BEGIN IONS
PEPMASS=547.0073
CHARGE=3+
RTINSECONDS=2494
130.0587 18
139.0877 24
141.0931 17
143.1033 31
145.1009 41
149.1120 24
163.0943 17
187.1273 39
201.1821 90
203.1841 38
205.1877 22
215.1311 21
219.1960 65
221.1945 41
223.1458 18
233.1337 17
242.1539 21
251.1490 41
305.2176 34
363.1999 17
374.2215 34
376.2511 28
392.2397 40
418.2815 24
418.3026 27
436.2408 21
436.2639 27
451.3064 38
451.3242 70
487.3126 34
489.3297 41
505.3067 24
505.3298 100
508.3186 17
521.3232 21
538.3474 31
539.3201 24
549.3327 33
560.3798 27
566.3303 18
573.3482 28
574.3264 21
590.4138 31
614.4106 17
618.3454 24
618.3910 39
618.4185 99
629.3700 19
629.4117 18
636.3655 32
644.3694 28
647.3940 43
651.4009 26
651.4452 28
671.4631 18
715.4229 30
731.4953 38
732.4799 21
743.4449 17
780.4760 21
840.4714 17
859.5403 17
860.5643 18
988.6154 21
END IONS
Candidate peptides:
1. [iTRAQ8plex]-SLLIQELSK[iTRAQ8plex] - 0.99
Mods: an iTRAQ 8-plex tag on the N-terminus and an iTRAQ 8-plex tag on K9 | Formula: C60[13C]14H131N17[15N]2O21 | Theoretical neutral mass: 1638.0177 Da | Error: -10.8 ppm | Bonds covered: 8 of 8 | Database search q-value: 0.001 | Organism: Felis catus | Measured neutral mass: 1638.000 Da | Stretches of unproven order: none
Annotated peaks: 451.32: y1 | 538.35: y2 | 651.45: y3 | 780.48: y4 | 392.24: b1 | 505.33: b2 | 618.42: b3 | 731.50: b4 | 859.54: b5 | 988.62: b6 | 521.32: y2-NH3 | 487.31: b2-H2O | 590.41: a3

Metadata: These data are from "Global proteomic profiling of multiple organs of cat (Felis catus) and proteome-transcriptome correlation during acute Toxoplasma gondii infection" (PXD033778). Derived from Felis catus. Sample conditions: time: 7 days post-infection. Digest: trypsin. Source instrument: TripleTOF 5600.